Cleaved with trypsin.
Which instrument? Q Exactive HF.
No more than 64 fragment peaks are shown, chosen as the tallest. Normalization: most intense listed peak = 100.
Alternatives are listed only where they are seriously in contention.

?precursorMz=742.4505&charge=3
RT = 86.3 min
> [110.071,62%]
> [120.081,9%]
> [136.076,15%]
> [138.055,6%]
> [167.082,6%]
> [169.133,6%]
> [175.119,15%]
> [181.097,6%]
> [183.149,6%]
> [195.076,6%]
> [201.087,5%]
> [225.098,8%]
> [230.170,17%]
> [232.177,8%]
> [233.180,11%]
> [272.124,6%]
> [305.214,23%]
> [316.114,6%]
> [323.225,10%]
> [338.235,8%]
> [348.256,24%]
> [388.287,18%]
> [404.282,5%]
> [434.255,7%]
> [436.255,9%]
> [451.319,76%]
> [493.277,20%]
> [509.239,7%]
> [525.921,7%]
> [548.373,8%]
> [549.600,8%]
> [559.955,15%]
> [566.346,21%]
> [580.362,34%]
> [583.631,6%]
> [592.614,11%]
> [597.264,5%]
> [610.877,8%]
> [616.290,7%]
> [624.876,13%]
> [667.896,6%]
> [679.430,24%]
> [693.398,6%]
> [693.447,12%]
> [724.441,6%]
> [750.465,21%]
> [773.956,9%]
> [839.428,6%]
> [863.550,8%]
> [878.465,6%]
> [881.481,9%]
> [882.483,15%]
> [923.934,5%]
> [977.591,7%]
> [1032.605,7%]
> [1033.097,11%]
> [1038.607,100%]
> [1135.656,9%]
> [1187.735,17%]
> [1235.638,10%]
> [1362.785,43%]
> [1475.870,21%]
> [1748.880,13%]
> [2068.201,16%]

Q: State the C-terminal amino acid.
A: Lysine, i.e. K.

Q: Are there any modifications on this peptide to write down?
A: Yes. Present: a TMTpro tag on the N-terminus, a TMTpro tag on K2 and a TMTpro tag on K12.

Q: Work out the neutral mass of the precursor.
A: It comes to 2224.330 Da, via (m/z − 1.00728) × 3.

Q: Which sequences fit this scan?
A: [+304.2071]-EK[+304.2071]GDPLNIAIDK[+304.2071]
P(correct): 0.99

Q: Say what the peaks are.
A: whole tag = 305.214; b(1) = 434.255; y(1) = 451.319; y(2) = 566.346; b(6)++ = 624.876; y(3) = 679.430; y(4) = 750.465; b(9)++ = 773.956; y(5) = 863.550; y(6) = 977.591; b(4) = 1038.607; b(5) = 1135.656; y(8) = 1187.735; b(7) = 1362.785; b(8) = 1475.870

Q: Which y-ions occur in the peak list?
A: y1, y2, y3, y4, y5, y6 and y8.

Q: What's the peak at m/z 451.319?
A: The peak at m/z 451.319 belongs to y(1), i.e. the last residue (K), charge 1+.